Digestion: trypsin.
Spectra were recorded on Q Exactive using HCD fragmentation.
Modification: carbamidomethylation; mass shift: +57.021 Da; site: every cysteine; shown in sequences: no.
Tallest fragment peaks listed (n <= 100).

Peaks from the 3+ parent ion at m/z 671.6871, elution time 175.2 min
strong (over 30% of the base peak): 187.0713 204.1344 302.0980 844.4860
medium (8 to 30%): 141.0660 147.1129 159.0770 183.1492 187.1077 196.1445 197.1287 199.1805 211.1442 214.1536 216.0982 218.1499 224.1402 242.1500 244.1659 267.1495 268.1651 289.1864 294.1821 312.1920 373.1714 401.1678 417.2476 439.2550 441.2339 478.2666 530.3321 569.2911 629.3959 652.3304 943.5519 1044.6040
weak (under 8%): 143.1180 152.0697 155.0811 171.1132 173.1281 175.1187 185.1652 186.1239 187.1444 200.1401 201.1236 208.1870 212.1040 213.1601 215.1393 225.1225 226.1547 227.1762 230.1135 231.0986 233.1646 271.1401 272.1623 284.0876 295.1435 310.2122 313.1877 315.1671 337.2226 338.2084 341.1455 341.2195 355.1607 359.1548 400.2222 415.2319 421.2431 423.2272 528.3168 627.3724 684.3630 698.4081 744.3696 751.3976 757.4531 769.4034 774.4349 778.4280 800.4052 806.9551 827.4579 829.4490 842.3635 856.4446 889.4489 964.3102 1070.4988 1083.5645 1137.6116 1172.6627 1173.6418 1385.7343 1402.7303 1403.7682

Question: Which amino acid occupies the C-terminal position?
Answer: That is lysine (K).

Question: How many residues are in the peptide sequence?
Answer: Residues: 19.

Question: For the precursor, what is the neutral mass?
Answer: It comes to 2012.039 Da, via (m/z − 1.00728) × 3.

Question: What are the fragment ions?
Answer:
ion	m/z
y1 +K	147.11
y2 +A	218.15
y3 +A	289.19
y4 +Q	417.25
y5 +L	530.33
y6 +V	629.40
y7 +Q	757.45
y8 +S	844.49
y9 +V	943.55
y10 +T	1044.60
y11 +Q	1172.66
y13 +TE	1402.73
y15²⁺ +PL	806.96
b2 +GE	187.07
b3 +D	302.10
b4 +V	401.17
b10	1070.50
y2-H2O	200.14
y2-NH3	201.12
y3-NH3	272.16
y4-NH3	400.22
y8-NH3	827.46
y13-NH3	1385.73
b3-H2O	284.09
a2	159.08
a4	373.17
int. PL-CO	183.15
int. VL-CO	185.17
int. VS	187.11
int. LT-CO	187.14
int. VP	197.13
int. PL	211.14
int. QT-H2O	212.10
int. VL	213.16
int. LQ-CO	214.15
int. LT	215.14
int. SQ	216.10
int. QT	230.11
int. TE	231.10
int. LQ	242.15
int. QAA	271.14
int. PLT-H2O	294.18
int. VPL	310.21
int. PLT	312.19
int. LQA	313.19
int. VSQ	315.17
int. TEQ-H2O	341.15
int. QVL	341.22
int. TEQ	359.15
int. PLTE	441.23
int. PLTEQ	569.29

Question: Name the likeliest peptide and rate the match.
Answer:
1. GEDVPLTEQTVSQVLQAAK | 99%

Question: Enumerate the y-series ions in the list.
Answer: y1, y2, y3, y4, y5, y6, y7, y8, y9, y10, y11, y13 and y15.